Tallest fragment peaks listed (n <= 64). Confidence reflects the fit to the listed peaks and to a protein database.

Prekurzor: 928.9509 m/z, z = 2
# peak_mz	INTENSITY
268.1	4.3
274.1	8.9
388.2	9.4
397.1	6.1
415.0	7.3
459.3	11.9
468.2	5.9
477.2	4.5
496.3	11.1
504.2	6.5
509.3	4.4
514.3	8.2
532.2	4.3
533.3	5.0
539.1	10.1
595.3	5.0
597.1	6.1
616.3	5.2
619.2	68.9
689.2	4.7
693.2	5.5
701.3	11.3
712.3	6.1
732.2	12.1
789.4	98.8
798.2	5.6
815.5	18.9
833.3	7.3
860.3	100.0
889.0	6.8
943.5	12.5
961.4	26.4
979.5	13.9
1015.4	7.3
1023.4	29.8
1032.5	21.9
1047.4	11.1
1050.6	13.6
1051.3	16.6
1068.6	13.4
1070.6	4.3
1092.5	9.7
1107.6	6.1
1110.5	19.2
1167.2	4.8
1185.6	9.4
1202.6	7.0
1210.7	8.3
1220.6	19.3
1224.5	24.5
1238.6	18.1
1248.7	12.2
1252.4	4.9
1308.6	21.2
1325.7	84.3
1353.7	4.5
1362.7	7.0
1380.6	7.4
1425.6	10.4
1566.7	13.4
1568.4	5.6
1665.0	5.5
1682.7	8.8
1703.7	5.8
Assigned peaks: y2 +VR at 274.1; y3 +N at 388.2; y4 +A at 459.3; y5 +C[Carbamidomethyl] at 619.2; y6 +L at 732.2; y7 +G at 789.4; y8 +A at 860.3; y9 +Y at 1023.4; y10 +S at 1110.5; y11 +N at 1224.5; y12 +T at 1325.7; b5 at 532.2; b10 at 1068.6; b12 +GL at 1238.6; b16 at 1682.7; y10-H2O at 1092.5; y12-NH3 at 1308.6; b4-H2O at 415.0; b5-H2O at 514.3; b6-NH3 at 616.3; b9-H2O at 979.5; b10-H2O at 1050.6; b10-NH3 at 1051.3; b11-H2O at 1107.6; b12-H2O at 1220.6; b13-H2O at 1380.6; b15-NH3 at 1566.7; a5 at 504.2
ID: TTETVTNSYAGLC[Carbamidomethyl]ANVR
Confidence in the match: very high, 99%
Other possibilities: nothing close
Precursor mass error: +7.4 ppm
Matched intensity: 69%
Bonds covered: 12 of 16
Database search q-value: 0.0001
Order not fixed by the main ion series: T1-V5

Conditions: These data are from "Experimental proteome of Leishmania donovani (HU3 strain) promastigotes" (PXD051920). Organism: Leishmania donovani. The sample: strain: HU3; material: promastigote cells; time: mid-logarithmic growth phase; medium: RPMI with 10% fetal bovine serum and hemin. Protease for the digest: trypsin. MS/MS acquired on LTQ Orbitrap Velos. Fragment masses are of low resolution, good to about 0.5 m/z.